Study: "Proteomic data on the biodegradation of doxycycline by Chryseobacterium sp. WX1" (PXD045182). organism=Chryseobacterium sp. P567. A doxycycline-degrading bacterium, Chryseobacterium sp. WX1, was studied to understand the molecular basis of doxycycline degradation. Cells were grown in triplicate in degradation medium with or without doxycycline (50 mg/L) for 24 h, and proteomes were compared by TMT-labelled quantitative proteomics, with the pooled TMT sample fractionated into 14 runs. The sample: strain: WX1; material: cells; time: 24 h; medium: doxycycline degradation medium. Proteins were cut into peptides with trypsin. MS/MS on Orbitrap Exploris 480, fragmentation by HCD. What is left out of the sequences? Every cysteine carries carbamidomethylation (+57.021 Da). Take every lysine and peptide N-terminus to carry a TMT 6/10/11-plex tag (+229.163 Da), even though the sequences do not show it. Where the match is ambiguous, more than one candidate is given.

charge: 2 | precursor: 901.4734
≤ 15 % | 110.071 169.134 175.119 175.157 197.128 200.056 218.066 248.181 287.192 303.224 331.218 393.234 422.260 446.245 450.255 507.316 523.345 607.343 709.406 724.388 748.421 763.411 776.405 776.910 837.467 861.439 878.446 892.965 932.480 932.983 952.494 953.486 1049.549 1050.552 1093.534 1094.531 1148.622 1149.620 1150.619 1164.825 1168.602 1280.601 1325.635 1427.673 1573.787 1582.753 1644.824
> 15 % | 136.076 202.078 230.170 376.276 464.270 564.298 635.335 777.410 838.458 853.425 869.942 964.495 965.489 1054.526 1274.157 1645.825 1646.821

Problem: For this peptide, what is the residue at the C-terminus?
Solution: Lysine, K.

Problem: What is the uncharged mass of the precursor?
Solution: Neutral mass = 2 × (m/z − 1.00728) = 1800.932 Da.

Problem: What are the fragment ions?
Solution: 376.276 -> y1, 523.345 -> y2, 709.406 -> y4, 838.458 -> y5, 953.486 -> y6, 1054.526 -> y7, 287.192 -> b1, 450.255 -> b2, 564.298 -> b3, 635.335 -> b4, 748.421 -> b5, 964.495 -> b7, 1093.534 -> b8, 422.260 -> a2, 607.343 -> a4, 892.965 -> p-NH3^2+, 136.076 -> imm(Y), 230.170 -> cleaved tag, 1094.531 -> b8 iso1

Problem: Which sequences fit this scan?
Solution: GYNAITDEGEFK
Confidence in the match: near certain

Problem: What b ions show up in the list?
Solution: b1, b2, b3, b4, b5, b7 and b8.

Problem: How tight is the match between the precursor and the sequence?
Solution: That is an error of +1.3 ppm, since the calculated m/z is 901.4723.